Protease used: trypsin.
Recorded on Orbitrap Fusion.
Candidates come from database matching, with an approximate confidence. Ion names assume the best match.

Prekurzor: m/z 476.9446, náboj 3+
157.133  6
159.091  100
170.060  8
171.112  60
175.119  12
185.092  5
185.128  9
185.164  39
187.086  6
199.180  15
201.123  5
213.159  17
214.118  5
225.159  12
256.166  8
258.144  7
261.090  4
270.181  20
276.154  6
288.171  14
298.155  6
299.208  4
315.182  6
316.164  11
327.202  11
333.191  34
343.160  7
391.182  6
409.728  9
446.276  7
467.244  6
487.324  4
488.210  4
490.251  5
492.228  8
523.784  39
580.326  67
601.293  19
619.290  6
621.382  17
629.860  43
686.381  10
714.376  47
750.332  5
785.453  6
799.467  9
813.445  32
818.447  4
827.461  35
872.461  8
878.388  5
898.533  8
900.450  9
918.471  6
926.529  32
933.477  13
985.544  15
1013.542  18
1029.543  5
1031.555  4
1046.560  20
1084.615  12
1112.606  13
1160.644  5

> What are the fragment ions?
333.191 → y2 +WK
446.276 → y3 +L
818.447 → y6 +RSE
409.728 → y6(2+)
933.477 → y7 +D
467.244 → y7(2+)
1046.560 → y8 +I
523.784 → y8(2+)
580.326 → y9(2+) +L
629.860 → y10(2+) +V
171.112 → b2 +GL
270.181 → b3 +V
315.182 → y2-H2O
316.164 → y2-NH3
1029.543 → y8-NH3
185.164 → internal-LV-CO
213.159 → internal-LV
488.210 → internal-DRSE
159.091 → imm W

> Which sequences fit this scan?
GLVLIDRSELWK
Match confidence: secure
Apparently also in the isolation window: IAAAILGAMEVDEK (3+), giving b2 185.128, b3 256.166, y2 276.154, b4 327.202, y3 391.182, y4 490.251, y5 619.290, y6 750.332, y8 878.388